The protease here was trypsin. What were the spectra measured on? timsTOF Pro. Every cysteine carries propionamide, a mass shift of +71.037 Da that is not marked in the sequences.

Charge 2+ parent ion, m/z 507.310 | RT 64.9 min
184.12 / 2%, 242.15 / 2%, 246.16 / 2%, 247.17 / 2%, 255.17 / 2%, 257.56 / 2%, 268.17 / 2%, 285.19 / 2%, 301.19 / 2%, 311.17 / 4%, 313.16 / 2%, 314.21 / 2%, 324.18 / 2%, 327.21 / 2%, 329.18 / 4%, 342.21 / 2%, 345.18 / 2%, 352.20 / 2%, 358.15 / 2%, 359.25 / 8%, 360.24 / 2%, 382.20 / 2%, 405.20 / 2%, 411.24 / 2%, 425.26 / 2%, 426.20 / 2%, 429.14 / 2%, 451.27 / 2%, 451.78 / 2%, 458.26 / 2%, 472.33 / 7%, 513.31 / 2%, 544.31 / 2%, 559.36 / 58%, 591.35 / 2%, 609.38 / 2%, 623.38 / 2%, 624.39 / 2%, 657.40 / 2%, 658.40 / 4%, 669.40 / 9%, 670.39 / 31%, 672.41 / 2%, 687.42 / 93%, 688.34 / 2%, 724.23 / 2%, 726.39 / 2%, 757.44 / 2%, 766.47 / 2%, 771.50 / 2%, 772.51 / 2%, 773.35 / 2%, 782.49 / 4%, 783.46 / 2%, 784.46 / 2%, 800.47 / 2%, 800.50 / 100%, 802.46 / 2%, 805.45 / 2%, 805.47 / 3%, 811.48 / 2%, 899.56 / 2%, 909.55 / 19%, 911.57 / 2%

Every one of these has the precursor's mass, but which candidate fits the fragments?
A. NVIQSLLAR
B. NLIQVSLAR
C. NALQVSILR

A. Matches (b and y ions) = 8 for A, 3 for B and 1 for C.

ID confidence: 99%
Peak annotations: internal IQ (242.15), y2 (246.16), internal IQS-18 (311.17), internal SLL (314.21), b3 (327.21), internal IQS (329.18), y3 (359.25), y4 (472.33), y5 (559.36), y6-18 (669.40), y6-17 (670.39), y6 (687.42), y7-18 (782.49), y7-17 (783.46), y7 (800.50), y8 (899.56)